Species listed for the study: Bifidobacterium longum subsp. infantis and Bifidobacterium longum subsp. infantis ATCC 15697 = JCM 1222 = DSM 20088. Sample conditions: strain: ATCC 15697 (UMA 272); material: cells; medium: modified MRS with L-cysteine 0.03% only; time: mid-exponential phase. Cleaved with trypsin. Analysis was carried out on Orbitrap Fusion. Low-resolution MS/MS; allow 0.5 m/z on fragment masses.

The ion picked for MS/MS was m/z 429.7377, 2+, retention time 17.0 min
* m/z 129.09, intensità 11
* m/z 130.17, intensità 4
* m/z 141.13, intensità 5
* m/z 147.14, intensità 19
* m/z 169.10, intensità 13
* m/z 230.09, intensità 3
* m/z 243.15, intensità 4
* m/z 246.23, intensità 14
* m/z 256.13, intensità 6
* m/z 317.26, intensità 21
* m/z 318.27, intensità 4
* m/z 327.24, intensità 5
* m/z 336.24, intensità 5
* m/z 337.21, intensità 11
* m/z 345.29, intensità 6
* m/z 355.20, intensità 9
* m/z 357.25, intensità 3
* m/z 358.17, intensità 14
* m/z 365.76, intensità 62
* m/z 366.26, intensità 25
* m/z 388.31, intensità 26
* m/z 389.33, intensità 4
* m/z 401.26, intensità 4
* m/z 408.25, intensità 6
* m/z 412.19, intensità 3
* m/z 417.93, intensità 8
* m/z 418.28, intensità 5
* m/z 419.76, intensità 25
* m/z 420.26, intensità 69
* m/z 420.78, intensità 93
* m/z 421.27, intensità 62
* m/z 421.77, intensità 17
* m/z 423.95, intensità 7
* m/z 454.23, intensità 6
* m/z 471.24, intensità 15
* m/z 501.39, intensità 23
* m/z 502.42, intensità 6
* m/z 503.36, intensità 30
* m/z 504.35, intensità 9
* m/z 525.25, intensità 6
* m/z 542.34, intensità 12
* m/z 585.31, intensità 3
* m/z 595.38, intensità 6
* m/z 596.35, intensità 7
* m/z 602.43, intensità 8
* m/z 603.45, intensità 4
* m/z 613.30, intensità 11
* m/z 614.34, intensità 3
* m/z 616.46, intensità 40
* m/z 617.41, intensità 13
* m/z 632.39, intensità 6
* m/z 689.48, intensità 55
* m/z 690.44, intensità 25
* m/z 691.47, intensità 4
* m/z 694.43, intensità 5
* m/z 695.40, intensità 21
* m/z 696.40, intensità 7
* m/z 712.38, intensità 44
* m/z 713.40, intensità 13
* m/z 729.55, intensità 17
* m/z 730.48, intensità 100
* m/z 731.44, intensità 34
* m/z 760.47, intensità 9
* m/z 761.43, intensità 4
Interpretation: GANDLAAVK (0.99)
Modified residues: none | Calculated mass: 857.4607 Da | From protein: 5-methyltetrahydropteroyltriglutamate--homocysteine methyltransferase (metE, B7GRV8) | Organism: Bifidobacterium longum | Precursor neutral mass: 857.461 Da | Stretches of unproven order: none
Peak annotations:
129.09  b2
147.14  y1
243.15  b3
246.23  y2
317.26  y3
358.17  b4
365.76  y7(2+)
388.31  y4
389.33  y4 isotope
401.26  y8(2+)
420.78  precursor-H2O(2+)
454.23  b5-NH3
471.24  b5
501.39  y5
502.42  y5 isotope
525.25  b6-NH3
542.34  b6
585.31  a7
595.38  b7-H2O
596.35  b7-NH3
613.30  b7
614.34  b7 isotope
616.46  y6
617.41  y6 isotope
694.43  b8-H2O
695.40  b8-NH3
696.40  b8-NH3 isotope
712.38  b8
730.48  y7
731.44  y7 isotope